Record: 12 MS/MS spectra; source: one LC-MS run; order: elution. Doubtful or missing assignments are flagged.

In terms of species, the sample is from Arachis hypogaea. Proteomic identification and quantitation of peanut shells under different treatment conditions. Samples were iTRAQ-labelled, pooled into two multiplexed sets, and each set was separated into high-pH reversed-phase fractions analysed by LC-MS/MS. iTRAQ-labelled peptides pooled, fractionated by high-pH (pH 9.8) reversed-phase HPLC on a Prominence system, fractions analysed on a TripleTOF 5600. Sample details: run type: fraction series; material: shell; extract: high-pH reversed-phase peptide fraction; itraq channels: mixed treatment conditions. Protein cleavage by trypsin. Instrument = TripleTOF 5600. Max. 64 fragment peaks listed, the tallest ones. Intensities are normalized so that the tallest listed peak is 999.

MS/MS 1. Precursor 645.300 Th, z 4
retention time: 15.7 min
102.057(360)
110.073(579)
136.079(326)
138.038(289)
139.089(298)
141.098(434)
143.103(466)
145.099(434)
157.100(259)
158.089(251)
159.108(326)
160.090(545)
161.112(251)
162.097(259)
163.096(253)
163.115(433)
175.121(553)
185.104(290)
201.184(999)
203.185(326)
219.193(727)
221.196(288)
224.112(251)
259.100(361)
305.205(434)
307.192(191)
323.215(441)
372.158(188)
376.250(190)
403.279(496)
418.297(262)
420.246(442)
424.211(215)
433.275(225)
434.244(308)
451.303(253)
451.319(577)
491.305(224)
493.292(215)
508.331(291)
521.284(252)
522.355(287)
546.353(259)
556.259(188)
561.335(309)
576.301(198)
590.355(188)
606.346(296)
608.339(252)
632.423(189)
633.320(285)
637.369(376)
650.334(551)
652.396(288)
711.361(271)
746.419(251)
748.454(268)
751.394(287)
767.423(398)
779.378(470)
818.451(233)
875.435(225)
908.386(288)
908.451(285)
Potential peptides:
- (+304.21)-DTEEEPSGLSGEEFDGSGK(+304.21): 90%
PTMs: an iTRAQ 8-plex tag on the N-terminus and an iTRAQ 8-plex tag on K19 | Molecular formula: C94[13C]14H168N26[15N]2O44 | Neutral mass: 2577.171 Da
Explained peaks: 451.319: y1; 650.334: b3; 779.378: b4; 420.246: b1; 767.423: y5; 102.057: imm(E); 652.396: y4; 521.284: b2; 493.292: a2

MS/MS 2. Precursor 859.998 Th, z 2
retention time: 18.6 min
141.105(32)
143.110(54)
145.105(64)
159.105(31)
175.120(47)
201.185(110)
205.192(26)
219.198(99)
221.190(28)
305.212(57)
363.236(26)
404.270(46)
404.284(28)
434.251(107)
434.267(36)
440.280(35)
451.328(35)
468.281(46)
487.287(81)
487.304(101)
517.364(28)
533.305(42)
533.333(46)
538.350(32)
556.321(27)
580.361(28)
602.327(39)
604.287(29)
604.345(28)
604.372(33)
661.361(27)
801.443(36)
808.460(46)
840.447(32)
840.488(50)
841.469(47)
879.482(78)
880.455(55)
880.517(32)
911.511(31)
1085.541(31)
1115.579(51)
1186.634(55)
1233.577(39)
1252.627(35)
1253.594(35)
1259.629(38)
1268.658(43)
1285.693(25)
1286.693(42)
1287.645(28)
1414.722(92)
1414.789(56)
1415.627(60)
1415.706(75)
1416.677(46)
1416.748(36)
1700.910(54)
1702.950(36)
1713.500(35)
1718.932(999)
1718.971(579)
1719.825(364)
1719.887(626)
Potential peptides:
- (+304.21)-EVAGFAPYEK(+304.21): 90%
PTMs: an iTRAQ 8-plex tag on the N-terminus and an iTRAQ 8-plex tag on K10 | Molecular formula: C66[13C]14H123N17[15N]2O22 | Neutral mass: 1717.981 Da
Explained peaks: 434.251: b1; 879.482: b6; 305.212: whole tag; 1186.634: y8; 840.488: y4; 533.333: b2; 808.460: b5; 1268.658: b9; 604.372: b3; 911.511: y5; 580.361: y2; 1285.693: y9

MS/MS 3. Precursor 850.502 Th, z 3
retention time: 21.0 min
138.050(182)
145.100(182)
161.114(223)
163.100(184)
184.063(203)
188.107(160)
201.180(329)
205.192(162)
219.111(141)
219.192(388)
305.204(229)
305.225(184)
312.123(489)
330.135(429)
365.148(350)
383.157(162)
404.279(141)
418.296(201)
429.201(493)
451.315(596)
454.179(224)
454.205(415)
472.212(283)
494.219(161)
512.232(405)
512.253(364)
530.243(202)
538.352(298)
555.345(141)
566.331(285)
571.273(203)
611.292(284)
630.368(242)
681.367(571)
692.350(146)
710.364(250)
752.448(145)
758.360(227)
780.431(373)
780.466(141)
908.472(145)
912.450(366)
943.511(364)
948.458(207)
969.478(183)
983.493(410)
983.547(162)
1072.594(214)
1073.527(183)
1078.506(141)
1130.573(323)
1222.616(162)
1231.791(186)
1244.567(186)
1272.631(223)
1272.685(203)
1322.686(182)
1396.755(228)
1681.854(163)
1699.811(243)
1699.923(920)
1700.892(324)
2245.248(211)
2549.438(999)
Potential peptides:
- (+304.21)-IK(+304.21)PAVNQIETHPYFQR: 90%
PTMs: an iTRAQ 8-plex tag on the N-terminus and an iTRAQ 8-plex tag on K2 | Molecular formula: C103[13C]14H185N31[15N]2O30 | Neutral mass: 2548.484 Da
Explained peaks: 2549.438: parent; 710.364: y5; 948.458: y7; 418.296: b1; 1231.791: b6; 1681.854: y14-H2O

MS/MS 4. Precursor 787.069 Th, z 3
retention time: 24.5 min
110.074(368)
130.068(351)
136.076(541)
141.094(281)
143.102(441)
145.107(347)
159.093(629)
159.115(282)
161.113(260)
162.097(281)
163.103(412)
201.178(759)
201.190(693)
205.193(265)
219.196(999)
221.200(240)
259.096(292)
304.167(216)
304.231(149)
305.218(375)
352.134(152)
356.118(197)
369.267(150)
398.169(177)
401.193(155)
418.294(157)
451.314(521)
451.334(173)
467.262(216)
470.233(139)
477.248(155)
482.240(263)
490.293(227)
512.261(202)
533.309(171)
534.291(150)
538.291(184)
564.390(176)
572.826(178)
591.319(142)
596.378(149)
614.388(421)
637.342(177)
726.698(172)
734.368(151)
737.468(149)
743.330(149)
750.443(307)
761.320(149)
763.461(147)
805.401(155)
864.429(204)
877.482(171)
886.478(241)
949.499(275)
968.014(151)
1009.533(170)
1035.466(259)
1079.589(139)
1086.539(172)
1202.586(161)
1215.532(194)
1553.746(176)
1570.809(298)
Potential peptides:
- (+304.21)-K(+304.21)YEDEIRNDYWGY: 90%
PTMs: an iTRAQ 8-plex tag on the N-terminus and an iTRAQ 8-plex tag on K1 | Molecular formula: C94[13C]14H155N25[15N]2O32 | Neutral mass: 2358.185 Da
Explained peaks: 159.093: imm(W); 136.076: imm(Y); 886.478: b9²⁺; 1215.532: y9; 572.826: b4²⁺; 637.342: b5²⁺; 877.482: b9-H2O²⁺; 968.014: b10²⁺; 369.267: b1²⁺

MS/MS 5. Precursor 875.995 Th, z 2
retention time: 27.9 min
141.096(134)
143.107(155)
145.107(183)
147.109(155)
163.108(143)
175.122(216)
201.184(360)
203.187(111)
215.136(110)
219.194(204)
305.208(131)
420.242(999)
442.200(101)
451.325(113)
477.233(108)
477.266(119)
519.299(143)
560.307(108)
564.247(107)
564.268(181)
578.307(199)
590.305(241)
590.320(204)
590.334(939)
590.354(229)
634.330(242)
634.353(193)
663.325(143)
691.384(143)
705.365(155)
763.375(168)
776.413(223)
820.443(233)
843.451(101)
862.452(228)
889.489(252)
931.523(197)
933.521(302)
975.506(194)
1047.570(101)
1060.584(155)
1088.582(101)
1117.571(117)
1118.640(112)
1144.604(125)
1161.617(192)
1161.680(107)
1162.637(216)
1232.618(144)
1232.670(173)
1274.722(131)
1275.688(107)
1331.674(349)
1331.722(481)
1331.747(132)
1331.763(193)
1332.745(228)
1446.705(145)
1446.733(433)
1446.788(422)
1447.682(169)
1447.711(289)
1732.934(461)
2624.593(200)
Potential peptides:
- (+304.21)-DGTIEIIDIGSGTR: 99%
PTMs: an iTRAQ 8-plex tag on the N-terminus | Molecular formula: C67[13C]7H127N20[15N]O27 | Neutral mass: 1749.975 Da
Explained peaks: 420.242: b1; 1331.722: y13; 933.521: b6; 820.443: b5; 590.320: y6; 578.307: b3; 931.523: y9; 1161.617: b8; 705.365: y7; 1060.584: y10; 691.384: b4; 1331.747: b10; 1274.722: b9; 477.266: b2; 560.307: b3-H2O; 477.233: y5

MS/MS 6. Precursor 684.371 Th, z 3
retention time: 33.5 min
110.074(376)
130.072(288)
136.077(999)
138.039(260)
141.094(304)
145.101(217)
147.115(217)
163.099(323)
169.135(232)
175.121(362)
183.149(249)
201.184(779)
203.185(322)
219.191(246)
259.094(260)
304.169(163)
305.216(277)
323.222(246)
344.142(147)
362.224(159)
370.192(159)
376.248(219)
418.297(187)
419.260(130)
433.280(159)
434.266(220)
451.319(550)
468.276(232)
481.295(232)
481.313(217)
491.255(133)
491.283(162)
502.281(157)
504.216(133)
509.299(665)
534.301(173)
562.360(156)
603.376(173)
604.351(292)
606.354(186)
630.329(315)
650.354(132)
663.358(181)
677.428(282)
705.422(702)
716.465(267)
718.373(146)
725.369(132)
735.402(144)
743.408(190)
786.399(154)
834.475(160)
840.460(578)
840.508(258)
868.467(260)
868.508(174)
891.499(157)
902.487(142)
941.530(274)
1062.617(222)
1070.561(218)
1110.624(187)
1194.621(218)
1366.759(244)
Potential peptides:
- (+304.21)-GFPVYIETPIQNVNR: 99%
PTMs: an iTRAQ 8-plex tag on the N-terminus | Molecular formula: C87[13C]7H147N24[15N]O26 | Neutral mass: 2050.091 Da
Explained peaks: 136.077: imm(Y); 705.422: b4; 509.299: b2; 840.460: y7; 175.121: y1; 630.329: y5; 677.428: a4; 941.530: y8; 1070.561: y9; 481.313: a2; 743.408: y6; 1110.624: b7; 606.354: b3; 491.283: b2-H2O; 502.281: y4

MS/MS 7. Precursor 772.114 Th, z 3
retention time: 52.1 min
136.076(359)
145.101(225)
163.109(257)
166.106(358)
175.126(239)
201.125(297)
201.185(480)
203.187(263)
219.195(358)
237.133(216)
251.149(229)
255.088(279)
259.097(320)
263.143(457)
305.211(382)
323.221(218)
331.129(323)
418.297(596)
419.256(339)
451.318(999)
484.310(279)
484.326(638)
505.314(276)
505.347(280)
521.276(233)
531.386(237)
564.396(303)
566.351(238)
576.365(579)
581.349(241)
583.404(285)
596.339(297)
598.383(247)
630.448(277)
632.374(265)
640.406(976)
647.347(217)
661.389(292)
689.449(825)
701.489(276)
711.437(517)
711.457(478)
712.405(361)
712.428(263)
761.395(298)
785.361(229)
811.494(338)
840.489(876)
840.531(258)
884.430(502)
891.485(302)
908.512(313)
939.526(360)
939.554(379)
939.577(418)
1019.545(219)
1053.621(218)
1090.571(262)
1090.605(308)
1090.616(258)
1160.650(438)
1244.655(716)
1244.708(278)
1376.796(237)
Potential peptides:
- (+304.21)-LLVATEDNPFVVNFK(+304.21): 99%
PTMs: an iTRAQ 8-plex tag on the N-terminus and an iTRAQ 8-plex tag on K15 | Molecular formula: C94[13C]14H172N24[15N]2O29 | Neutral mass: 2313.320 Da
Explained peaks: 451.318: y1; 418.297: b1; 1160.650: b8; 305.211: whole tag; 811.494: y4; 630.448: b3; 701.489: b4; 712.428: y3; 598.383: y2; 581.349: y2-NH3; 531.386: b2

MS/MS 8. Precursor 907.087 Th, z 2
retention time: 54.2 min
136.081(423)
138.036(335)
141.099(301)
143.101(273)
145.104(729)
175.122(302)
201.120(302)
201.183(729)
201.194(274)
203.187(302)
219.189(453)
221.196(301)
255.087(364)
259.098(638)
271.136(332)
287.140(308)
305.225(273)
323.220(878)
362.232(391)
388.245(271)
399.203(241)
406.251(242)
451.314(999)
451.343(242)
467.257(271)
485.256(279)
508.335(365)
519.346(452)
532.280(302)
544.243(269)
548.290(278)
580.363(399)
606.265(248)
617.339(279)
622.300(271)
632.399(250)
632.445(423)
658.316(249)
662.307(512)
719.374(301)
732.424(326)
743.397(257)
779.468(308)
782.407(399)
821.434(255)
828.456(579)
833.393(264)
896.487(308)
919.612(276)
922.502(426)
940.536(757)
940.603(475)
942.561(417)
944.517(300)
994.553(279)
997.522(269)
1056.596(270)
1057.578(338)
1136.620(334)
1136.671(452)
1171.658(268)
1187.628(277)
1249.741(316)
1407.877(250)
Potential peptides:
- (+304.21)-TLLFDIELLK(+304.21): 90%
PTMs: an iTRAQ 8-plex tag on the N-terminus and an iTRAQ 8-plex tag on K10 | Molecular formula: C72[13C]14H145N17[15N]2O22 | Neutral mass: 1812.159 Da
Explained peaks: 451.314: y1; 1136.671: b7; 519.346: b2; 1249.741: b8; 919.612: y5; 1407.877: y9

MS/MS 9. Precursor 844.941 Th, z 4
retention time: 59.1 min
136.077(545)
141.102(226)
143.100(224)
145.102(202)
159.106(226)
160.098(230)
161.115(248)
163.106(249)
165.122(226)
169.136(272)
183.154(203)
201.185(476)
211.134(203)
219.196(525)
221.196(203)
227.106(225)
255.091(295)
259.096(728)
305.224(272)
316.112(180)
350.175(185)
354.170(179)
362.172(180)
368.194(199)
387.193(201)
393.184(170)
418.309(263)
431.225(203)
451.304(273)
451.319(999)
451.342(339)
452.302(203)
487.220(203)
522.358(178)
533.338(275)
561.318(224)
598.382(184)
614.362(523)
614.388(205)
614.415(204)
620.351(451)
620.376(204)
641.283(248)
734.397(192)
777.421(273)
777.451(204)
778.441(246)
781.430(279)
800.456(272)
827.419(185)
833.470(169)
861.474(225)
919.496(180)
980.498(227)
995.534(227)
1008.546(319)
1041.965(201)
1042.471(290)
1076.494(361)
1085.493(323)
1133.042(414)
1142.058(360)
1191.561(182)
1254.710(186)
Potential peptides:
- (+304.21)-LSDLQFFVGESMHDDGSLVFAYYK(+304.21): 90%
PTMs: an iTRAQ 8-plex tag on the N-terminus and an iTRAQ 8-plex tag on K24 | Molecular formula: C142[13C]14H230N34[15N]2O45S | Neutral mass: 3375.735 Da
Explained peaks: 451.319: y1; 136.077: imm(Y); 620.351: b3; 1133.042: b18-H2O²⁺; 1076.494: b17-H2O²⁺; 1142.058: b18²⁺; 1085.493: b17²⁺; 995.534: y5; 614.388: y2; 777.451: y3; 1254.710: b8; 1191.561: b19²⁺

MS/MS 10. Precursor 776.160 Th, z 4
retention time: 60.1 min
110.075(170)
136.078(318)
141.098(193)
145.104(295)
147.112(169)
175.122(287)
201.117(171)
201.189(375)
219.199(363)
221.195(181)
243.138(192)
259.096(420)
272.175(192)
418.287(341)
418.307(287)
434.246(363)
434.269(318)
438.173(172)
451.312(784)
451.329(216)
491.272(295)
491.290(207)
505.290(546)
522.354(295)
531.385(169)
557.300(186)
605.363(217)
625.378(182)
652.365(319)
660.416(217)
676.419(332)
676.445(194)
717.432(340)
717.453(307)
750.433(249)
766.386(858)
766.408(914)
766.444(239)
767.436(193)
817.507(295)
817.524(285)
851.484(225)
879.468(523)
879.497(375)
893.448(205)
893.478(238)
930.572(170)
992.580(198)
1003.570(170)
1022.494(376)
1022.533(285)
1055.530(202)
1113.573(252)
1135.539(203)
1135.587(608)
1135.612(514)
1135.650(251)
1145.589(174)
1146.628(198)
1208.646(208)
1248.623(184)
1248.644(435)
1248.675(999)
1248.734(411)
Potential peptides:
- (+304.21)-EAFNILESFYEELVHGENPGAK(+304.21): 90%
PTMs: an iTRAQ 8-plex tag on the N-terminus and an iTRAQ 8-plex tag on K22 | Molecular formula: C127[13C]14H213N33[15N]2O43 | Neutral mass: 3100.611 Da
Explained peaks: 766.408: b4; 451.312: y1; 505.290: b2; 879.497: b5; 676.419: y4; 652.365: b3; 136.078: imm(Y); 522.354: y2; 1113.573: y8; 1208.646: b8; 1055.530: y16²⁺; 992.580: b6; 557.300: y8²⁺; 438.173: int HGEN

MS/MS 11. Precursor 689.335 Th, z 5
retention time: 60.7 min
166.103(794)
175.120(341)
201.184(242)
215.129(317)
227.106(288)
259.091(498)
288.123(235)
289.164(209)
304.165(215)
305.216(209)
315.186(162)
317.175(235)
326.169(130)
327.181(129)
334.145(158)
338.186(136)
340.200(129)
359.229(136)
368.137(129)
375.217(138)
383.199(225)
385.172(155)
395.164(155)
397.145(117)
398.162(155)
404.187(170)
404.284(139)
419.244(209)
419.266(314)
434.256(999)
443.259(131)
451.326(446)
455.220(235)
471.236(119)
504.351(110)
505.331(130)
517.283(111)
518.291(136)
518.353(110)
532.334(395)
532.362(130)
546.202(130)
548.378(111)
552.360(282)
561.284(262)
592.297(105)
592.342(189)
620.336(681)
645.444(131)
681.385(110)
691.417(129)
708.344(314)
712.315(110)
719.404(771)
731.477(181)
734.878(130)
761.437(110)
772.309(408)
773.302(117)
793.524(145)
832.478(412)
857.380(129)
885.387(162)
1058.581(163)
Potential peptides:
- (+304.21)-EWVLPEIDSDDIVSAFEGNSNLFWAER: 90%
PTMs: an iTRAQ 8-plex tag on the N-terminus | Molecular formula: C149[13C]7H228N37[15N]O50 | Neutral mass: 3441.639 Da
Explained peaks: 434.256: b1; 719.404: b3; 620.336: b2; 832.478: b4; 175.120: y1; 708.344: y5; 561.284: y4; 304.165: y2; 305.216: whole tag; 592.342: a2; 1058.581: b6; 691.417: a3

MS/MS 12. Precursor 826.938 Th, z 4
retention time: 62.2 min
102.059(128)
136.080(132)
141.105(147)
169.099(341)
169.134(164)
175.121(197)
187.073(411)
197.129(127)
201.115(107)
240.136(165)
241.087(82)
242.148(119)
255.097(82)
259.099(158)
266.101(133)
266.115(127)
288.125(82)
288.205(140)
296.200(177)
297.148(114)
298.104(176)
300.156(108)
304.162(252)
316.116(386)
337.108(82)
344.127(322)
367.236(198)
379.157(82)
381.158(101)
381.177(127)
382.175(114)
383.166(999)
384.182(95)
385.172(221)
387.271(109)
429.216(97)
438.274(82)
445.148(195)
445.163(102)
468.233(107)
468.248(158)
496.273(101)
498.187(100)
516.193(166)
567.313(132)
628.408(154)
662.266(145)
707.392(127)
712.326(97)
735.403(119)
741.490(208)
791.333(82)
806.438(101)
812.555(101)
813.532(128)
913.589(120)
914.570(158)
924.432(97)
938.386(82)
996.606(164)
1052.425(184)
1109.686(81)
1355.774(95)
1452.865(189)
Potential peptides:
- (+42.01)-SGEEAPVVAAEPAAPAIGEPMDIM(+15.99)TALQLVLR: 55%
- (+42.01)-SGEEAPVVAAEPAAPAIGEPM(+15.99)DIMTALQLVLR: 35%
The site of the modification is ambiguous.
Neutral mass: 3303.723 Da
Explained peaks, taking the likeliest candidate: 187.073: b2; 316.116: b3; 344.127: int PMD; 741.490: y6; 367.236: int APVV; 175.121: y1; 296.200: int PVV; 298.104: b3-H2O; 516.193: b5; 240.136: int PAA; 468.248: int PAIGE; 628.408: y5; 288.205: y2; 913.589: y8; 387.271: y3; 300.156: int IGE; 445.163: b4; 812.555: y7; 498.187: b5-H2O; 712.326: b7; 1355.774: y12-CH4SO; 438.274: int PVVAA; 288.125: a3